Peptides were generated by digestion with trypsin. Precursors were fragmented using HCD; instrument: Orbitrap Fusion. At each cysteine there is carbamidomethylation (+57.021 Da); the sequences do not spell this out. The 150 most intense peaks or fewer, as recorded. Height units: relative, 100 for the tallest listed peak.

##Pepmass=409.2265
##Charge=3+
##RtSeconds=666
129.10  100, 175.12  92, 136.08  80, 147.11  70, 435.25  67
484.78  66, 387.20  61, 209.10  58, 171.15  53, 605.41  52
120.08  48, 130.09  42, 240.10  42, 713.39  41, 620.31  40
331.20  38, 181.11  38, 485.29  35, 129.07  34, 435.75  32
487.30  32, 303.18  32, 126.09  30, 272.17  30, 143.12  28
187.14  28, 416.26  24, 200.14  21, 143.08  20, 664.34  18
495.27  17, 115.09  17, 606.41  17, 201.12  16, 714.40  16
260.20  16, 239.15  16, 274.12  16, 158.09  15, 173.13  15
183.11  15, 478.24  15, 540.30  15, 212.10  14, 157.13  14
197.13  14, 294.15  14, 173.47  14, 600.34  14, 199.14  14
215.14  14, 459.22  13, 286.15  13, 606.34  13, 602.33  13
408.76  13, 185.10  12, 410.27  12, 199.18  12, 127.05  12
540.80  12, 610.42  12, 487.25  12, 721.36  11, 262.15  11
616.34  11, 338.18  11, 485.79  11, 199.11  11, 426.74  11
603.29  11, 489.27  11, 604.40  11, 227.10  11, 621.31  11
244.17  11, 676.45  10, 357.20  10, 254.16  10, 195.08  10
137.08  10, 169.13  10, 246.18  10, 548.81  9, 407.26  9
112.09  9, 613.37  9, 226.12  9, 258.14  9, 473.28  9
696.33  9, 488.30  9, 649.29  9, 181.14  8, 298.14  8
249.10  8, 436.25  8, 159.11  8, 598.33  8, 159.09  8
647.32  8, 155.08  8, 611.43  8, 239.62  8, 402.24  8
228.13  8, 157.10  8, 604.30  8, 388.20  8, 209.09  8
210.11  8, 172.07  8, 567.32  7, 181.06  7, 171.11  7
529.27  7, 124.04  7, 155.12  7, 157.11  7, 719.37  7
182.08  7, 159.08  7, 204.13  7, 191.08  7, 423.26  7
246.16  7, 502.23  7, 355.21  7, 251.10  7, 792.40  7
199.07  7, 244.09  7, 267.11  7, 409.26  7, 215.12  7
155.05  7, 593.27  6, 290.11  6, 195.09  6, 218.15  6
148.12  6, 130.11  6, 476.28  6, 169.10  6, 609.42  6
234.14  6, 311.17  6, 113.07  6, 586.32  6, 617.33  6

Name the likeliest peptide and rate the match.
EQVRPEALQR
Confidence: firm
Next best: none

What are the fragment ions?
112.09: Imm-R-NH3; 157.11: y1-H2O; 158.09: y1-NH3; 175.12: y1; 240.10: b2-H2O; 286.15: y2-NH3; 298.14: internal PEA; 303.18: y2; 357.20: y6++; 416.26: y3; 426.74: y7-NH3++; 435.25: y7++; 435.75: y7++ iso1; 436.25: y7++ iso2; 484.78: y8++; 485.29: y8++ iso1; 485.79: y8++ iso2; 487.30: y4; 488.30: y4 iso1; 495.27: b4-H2O; 540.30: y9-NH3++; 540.80: y9-NH3++ iso1; 548.81: y9++; 598.33: y5-H2O; 616.34: y5; 713.39: y6; 714.40: y6 iso1; 721.36: b6-H2O; 792.40: b7-H2O

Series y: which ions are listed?
y1, y2, y3, y4, y5, y6, y7, y8 and y9.

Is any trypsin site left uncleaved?
None present.